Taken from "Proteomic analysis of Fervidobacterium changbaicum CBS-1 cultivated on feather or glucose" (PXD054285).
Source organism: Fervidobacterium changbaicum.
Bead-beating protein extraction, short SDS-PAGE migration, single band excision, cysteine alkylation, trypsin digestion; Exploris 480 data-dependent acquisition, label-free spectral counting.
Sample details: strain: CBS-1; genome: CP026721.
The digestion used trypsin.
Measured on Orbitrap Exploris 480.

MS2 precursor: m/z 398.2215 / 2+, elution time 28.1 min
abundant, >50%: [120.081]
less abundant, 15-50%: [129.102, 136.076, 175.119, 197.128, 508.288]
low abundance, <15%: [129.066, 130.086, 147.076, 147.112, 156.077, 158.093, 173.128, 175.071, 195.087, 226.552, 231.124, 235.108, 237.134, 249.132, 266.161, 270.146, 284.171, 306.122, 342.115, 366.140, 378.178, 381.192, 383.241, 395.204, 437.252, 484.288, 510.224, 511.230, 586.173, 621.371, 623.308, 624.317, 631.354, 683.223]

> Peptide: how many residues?
7 residues in total.

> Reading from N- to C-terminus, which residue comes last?
R = arginine.

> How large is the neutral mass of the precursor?
The value is 794.428 Da, the product of (m/z − 1.00728) and 2.

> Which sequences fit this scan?
SSLAYVR (very likely)

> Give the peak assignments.
imm(Y) 136.08
a2 147.08
y1-NH3 158.09
b2 175.07
y1 175.12
b3-H2O 270.15
y3 437.25
y4 508.29
y5 621.37

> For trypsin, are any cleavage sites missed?
Count: 0.

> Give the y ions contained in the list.
y1, y3, y4 and y5.

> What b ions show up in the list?
b2.